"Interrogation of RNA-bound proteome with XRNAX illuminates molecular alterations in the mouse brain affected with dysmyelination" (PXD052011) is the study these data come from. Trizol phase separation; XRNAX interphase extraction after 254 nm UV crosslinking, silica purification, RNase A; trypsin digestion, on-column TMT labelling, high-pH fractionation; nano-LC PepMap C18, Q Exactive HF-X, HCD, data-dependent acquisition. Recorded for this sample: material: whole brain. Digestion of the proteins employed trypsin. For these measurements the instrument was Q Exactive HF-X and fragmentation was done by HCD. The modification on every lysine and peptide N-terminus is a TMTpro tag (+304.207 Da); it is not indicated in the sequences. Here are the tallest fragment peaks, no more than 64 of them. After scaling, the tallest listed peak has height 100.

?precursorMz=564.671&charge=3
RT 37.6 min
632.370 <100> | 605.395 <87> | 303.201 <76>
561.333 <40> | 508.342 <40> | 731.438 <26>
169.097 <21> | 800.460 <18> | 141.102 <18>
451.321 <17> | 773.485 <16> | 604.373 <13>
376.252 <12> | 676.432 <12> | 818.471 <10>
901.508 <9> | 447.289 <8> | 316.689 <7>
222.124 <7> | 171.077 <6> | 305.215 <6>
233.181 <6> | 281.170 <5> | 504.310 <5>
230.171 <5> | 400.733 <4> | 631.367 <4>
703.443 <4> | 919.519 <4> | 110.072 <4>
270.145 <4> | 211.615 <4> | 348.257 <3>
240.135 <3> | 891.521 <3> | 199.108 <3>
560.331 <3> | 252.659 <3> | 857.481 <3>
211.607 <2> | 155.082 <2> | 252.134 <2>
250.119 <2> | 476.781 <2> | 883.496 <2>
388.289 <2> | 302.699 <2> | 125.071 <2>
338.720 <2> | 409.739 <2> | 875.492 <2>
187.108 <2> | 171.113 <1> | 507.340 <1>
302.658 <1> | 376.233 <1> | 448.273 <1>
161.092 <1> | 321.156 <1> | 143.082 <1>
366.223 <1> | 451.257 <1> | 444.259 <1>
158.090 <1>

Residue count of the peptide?
Its length is 13 residues.

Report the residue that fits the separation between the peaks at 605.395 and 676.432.
The spacing of 71.037 matches alanine (A), whose residue mass is 71.037.

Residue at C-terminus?
K (lysine).

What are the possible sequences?
AAGGAVSTPAPGK
Assignment confidence: 99%

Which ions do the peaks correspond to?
{"y1 +K": 451.321, "y2 +G": 508.342, "y3 +P": 605.395, "y3²⁺": 303.201, "y4 +A": 676.432, "y4²⁺": 338.720, "y5 +P": 773.485, "b1 +A": 376.252, "b2 +A": 447.289, "b3 +G": 504.310, "b4 +G": 561.333, "b5 +A": 632.370, "b6 +V": 731.438, "b7 +S": 818.471, "b8 +T": 919.519, "b7-H2O": 800.460, "b8-H2O": 901.508, "a1": 348.257, "a5": 604.373, "a6": 703.443, "a8": 891.521, "internal PA-CO": 141.102, "internal PG": 155.082, "internal PA": 169.097, "internal AV": 171.113, "internal VS": 187.108, "internal TP": 199.108, "internal TPA-H2O": 252.134, "internal TPA": 270.145, "whole tag": 305.215}

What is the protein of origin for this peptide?
Nucleolar and coiled-body phosphoprotein 1 (Nolc1, E9Q5C9), residues 497 to 509.

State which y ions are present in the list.
y1, y2, y3, y4 and y5.

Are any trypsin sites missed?
No missed cleavages.